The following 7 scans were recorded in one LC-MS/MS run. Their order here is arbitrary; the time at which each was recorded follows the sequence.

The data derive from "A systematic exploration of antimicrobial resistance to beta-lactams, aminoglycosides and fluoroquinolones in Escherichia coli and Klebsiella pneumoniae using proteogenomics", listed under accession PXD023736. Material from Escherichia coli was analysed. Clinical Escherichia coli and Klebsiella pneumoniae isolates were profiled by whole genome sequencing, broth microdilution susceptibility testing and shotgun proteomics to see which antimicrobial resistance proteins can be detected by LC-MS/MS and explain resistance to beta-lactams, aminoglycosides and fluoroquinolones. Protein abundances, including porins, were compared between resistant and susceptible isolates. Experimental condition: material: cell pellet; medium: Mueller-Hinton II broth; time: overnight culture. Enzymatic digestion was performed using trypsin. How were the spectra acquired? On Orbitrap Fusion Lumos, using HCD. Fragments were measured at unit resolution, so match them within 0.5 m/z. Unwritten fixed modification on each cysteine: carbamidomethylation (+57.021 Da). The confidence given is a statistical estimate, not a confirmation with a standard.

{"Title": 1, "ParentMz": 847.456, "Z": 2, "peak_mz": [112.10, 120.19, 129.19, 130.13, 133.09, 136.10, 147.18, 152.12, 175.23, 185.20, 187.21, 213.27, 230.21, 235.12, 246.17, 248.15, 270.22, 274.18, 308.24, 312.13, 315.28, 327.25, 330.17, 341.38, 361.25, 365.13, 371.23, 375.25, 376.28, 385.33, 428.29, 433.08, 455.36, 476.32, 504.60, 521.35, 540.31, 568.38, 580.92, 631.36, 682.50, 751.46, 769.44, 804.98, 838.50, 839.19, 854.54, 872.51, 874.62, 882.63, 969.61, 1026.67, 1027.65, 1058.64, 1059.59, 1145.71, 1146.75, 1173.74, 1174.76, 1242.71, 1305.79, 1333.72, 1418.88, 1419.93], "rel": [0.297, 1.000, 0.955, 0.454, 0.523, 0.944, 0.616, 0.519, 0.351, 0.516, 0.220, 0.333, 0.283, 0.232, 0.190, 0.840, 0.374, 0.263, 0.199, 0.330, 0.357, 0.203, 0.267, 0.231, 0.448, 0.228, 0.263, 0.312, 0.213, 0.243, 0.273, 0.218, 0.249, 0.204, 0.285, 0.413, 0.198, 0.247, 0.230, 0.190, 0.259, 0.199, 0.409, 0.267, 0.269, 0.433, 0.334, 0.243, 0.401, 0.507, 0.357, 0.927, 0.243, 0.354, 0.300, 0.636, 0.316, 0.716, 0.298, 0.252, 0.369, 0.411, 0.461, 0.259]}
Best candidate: RAVQLNSLSGFCLTK
Match confidence: very strong
Other candidates: n/a
Identified fragments:
y(1) 147.18
y(2) 248.15
y(3) 361.25
y(4) 521.35
b(3) 327.25
b(4) 455.36
b(5) 568.38
b(6) 682.50
b(7)^2 385.33
b(8) 882.63
b(9) 969.61
b(10) 1026.67
b(11) 1173.74
b(12) 1333.72
y(2)-H2O 230.21
b(7)-H2O 751.46
a(1) 129.19
b(7) or y(14)^2 769.44
precursor-H2O^2 838.50
immonium F 120.19
b(10) iso1 1027.65
b(11) iso1 1174.76
Recorded at 36.8 min

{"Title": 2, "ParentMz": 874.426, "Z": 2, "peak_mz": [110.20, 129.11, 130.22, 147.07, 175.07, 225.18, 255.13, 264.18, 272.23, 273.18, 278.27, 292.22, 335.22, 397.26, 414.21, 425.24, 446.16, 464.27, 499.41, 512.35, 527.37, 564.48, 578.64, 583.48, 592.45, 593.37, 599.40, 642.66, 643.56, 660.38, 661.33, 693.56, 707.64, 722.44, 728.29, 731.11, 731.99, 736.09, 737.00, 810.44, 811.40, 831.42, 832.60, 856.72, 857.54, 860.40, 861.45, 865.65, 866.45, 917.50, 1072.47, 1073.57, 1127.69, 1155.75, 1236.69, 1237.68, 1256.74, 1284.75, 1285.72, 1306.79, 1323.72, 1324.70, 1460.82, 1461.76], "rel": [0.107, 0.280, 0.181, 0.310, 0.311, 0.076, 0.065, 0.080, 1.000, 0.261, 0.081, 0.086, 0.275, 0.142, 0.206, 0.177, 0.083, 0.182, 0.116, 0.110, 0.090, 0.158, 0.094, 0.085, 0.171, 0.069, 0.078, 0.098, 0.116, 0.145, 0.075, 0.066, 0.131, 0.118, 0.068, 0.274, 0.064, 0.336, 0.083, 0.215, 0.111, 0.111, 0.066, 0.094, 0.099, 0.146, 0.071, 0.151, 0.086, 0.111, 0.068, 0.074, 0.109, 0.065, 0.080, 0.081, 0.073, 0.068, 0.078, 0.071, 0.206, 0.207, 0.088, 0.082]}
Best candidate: SSIHSYRGPGLEEGMK
Match confidence: very strong
Other candidates: n/a
Identified fragments:
y(2) 278.27
y(3) 335.22
y(4) 464.27
y(8) 860.40
y(9) 917.50
y(10) 1073.57
y(11) 1236.69
y(12) 1323.72
y(13) 1460.82
y(13)^2 731.11
b(2) 175.07
b(4) 425.24
b(5) 512.35
b(7) 831.42
b(11) 1155.75
b(12) 1284.75
b(14)^2 736.09
y(1)-H2O 129.11
y(4)-H2O 446.16
a(4) 397.26
a(12) 1256.74
a(2) or y(1) 147.07
precursor-H2O^2 865.65
immonium H 110.20
b(7) iso1 832.60
y(8) iso1 861.45
y(12) iso1 1324.70
y(13) iso1 1461.76
Recorded at 14.7 min

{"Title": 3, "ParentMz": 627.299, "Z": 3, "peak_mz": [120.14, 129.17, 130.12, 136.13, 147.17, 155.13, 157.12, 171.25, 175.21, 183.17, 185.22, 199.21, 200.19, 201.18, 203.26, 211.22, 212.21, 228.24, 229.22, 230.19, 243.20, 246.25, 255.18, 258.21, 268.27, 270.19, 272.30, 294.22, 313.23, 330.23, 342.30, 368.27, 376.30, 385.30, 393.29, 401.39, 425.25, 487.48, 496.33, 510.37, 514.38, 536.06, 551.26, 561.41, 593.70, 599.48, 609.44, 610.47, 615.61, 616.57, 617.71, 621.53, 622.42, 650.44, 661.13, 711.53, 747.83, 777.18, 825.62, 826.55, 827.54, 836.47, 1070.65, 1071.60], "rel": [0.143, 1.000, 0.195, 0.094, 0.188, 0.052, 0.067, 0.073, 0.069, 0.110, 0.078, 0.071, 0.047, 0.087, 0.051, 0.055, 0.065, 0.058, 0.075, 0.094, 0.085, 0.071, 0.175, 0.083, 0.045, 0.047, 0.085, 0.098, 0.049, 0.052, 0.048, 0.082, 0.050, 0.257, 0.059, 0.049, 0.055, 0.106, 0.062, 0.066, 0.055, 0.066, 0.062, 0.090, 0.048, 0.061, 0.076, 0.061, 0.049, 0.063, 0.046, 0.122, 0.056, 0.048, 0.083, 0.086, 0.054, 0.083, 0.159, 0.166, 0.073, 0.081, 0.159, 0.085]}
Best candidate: TKGVTYCPHCDGPLFK
Match confidence: very strong
Other candidates: n/a
Identified fragments:
y(1) 147.17
y(2) 294.22
y(5) 561.41
y(7) 836.47
y(9) 1070.65
y(12)^2 747.83
b(2) 230.19
b(6) 650.44
y(1)-H2O 129.17
b(2)-H2O 212.21
b(3)-NH3 270.19
b(4)-H2O 368.27
y(8)^2 or b(5) 487.48
precursor-H2O^3 621.53
immonium F 120.14
immonium Y 136.13
y(9) iso1 1071.60
Recorded at 20.1 min

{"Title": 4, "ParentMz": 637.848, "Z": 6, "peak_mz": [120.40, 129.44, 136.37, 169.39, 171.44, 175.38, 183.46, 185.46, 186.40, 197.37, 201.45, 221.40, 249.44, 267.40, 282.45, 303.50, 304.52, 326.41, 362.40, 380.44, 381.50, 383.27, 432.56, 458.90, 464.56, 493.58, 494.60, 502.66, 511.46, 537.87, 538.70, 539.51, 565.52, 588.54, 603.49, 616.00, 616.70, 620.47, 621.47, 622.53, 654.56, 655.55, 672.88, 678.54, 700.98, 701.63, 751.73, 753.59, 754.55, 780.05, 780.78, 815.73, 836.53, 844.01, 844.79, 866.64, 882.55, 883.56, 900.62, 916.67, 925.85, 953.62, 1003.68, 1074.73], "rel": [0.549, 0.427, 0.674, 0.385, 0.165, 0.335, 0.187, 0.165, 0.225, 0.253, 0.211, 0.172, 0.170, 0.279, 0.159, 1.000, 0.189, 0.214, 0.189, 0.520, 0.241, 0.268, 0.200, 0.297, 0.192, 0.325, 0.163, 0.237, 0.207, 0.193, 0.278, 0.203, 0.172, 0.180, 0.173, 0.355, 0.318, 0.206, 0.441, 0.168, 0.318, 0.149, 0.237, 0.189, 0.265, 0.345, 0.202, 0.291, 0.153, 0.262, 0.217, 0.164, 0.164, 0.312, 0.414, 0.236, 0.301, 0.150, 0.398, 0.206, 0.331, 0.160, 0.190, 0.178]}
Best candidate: EHLIQFGGAEPVEGKPIAVYGAGTGLGVAHLVHVDKR
Match confidence: very strong
Other candidates: n/a
Identified fragments:
y(1) 175.38
y(2) 303.50
y(5) 654.56
y(6) 753.59
y(7) 866.64
y(8) 1003.68
y(8)^2 502.66
y(9) 1074.73
y(11)^2 616.00
y(12)^2 672.88
y(16)^2 815.73
y(18)^2 925.85
b(2) 267.40
b(3) 380.44
b(4) 493.58
b(5) 621.47
b(8) 882.55
b(9) 953.62
b(3)-H2O 362.40
b(5)-H2O 603.49
y(14)^2 or b(6)-NH3 751.73
immonium F 120.40
immonium Y 136.37
b(5) iso1 622.53
y(5) iso1 655.55
y(6) iso1 754.55
b(8) iso1 883.56
Recorded at 47.3 min

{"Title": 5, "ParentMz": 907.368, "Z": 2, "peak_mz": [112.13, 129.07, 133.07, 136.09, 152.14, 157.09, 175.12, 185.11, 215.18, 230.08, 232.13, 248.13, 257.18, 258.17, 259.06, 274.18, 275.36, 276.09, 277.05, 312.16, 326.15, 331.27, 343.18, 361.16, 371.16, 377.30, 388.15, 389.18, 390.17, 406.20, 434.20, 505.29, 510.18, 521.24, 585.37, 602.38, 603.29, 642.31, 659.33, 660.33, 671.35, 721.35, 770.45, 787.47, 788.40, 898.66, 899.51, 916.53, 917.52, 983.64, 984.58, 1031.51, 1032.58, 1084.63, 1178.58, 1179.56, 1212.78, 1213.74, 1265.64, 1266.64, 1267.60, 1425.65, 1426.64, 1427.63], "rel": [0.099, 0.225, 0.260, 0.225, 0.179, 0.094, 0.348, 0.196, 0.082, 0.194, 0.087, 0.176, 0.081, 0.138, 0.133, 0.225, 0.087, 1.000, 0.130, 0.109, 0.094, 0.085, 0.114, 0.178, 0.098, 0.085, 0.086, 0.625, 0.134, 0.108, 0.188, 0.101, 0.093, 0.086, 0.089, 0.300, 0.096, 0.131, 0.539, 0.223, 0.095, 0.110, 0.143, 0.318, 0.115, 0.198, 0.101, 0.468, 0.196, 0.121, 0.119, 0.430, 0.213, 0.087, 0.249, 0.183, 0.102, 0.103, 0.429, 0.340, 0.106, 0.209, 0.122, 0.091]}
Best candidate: CDLCSFDEQGPACVR
Match confidence: very strong
Other candidates: n/a
Identified fragments:
y(1) 175.12
y(2) 274.18
y(3) 434.20
y(4) 505.29
y(5) 602.38
y(6) 659.33
y(7) 787.47
y(8) 916.53
y(9) 1031.51
y(10) 1178.58
y(11) 1265.64
y(12) 1425.65
b(2) 276.09
b(3) 389.18
y(1)-H2O 157.09
y(2)-NH3 257.18
y(5)-NH3 585.37
y(6)-NH3 642.31
b(2)-H2O 258.17
b(3)-H2O 371.16
a(1) 133.07
a(2) 248.13
a(3) 361.16
a(4) 521.24
precursor-H2O^2 898.66
b(3) iso1 390.17
y(5) iso1 603.29
y(6) iso1 660.33
y(7) iso1 788.40
y(8) iso1 917.52
y(9) iso1 1032.58
y(10) iso1 1179.56
y(11) iso1 1266.64
y(12) iso1 1426.64
Recorded at 32.9 min

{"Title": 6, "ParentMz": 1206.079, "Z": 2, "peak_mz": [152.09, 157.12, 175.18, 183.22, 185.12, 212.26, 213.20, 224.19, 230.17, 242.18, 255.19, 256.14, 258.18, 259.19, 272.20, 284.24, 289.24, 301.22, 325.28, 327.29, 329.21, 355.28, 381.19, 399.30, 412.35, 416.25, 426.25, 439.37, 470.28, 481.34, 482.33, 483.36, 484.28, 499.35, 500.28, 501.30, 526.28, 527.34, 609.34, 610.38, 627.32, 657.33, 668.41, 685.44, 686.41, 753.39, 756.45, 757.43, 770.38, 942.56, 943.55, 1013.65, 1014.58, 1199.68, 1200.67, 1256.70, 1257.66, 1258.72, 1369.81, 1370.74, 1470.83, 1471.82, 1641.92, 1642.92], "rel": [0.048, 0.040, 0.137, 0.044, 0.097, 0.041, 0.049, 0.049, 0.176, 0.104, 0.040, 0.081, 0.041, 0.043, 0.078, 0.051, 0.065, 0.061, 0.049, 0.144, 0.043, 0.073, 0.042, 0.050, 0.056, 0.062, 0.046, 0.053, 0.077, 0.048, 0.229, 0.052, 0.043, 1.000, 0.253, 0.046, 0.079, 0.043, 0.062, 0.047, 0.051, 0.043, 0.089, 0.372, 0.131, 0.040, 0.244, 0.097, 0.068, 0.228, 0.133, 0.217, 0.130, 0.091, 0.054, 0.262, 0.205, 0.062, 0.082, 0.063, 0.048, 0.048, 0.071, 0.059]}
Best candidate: DNADPSGLGNTLGWAWAWPLNR
Match confidence: very strong
Other candidates: n/a
Identified fragments:
y(1) 175.18
y(2) 289.24
y(4) 499.35
y(5) 685.44
y(6) 756.45
y(7) 942.56
y(8) 1013.65
y(9) 1199.68
y(10) 1256.70
y(11) 1369.81
y(12) 1470.83
y(14) 1641.92
b(2) 230.17
b(3) 301.22
b(4) 416.25
b(7) 657.33
b(8) 770.38
y(1)-H2O 157.12
y(2)-NH3 272.20
y(4)-H2O 481.34
y(4)-NH3 482.33
y(5)-NH3 668.41
b(2)-H2O 212.26
b(2)-NH3 213.20
b(3)-NH3 284.24
b(4)-NH3 399.30
b(8)-NH3 753.39
y(4)-NH3 iso1 483.36
y(4) iso1 500.28
y(5) iso1 686.41
y(6) iso1 757.43
y(7) iso1 943.55
y(8) iso1 1014.58
y(9) iso1 1200.67
y(10) iso1 1257.66
y(12) iso1 1471.82
y(14) iso1 1642.92
Recorded at 85.1 min

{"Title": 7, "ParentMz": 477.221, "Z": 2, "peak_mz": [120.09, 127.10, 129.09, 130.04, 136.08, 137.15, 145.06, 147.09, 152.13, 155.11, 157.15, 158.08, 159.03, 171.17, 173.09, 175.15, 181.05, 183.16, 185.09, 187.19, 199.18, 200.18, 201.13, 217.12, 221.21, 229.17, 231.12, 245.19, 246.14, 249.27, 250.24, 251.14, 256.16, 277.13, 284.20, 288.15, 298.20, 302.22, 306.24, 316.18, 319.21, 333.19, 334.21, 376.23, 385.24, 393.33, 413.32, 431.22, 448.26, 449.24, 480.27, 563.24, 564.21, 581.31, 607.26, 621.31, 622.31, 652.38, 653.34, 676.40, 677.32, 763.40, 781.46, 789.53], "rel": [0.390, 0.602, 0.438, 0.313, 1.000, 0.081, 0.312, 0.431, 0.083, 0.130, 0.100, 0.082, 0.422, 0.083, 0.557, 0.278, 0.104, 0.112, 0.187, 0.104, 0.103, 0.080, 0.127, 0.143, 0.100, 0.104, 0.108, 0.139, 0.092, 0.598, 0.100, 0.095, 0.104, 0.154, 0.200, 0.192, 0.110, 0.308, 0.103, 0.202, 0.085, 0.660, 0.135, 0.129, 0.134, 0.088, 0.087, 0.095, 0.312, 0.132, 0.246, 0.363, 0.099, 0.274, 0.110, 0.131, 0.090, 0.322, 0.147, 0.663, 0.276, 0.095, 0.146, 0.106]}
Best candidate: GDEATFWK
Match confidence: very strong
Other candidates: n/a
Identified fragments:
y(1) 147.09
y(2) 333.19
y(3) 480.27
y(4) 581.31
y(5) 652.38
y(6) 781.46
b(2) 173.09
b(3) 302.22
b(6) 621.31
y(1)-H2O 129.09
y(2)-NH3 316.18
y(6)-H2O 763.40
b(2)-H2O 155.11
a(2) 145.06
immonium F 120.09
immonium W 159.03
y(5) iso1 653.34
Recorded at 25.2 min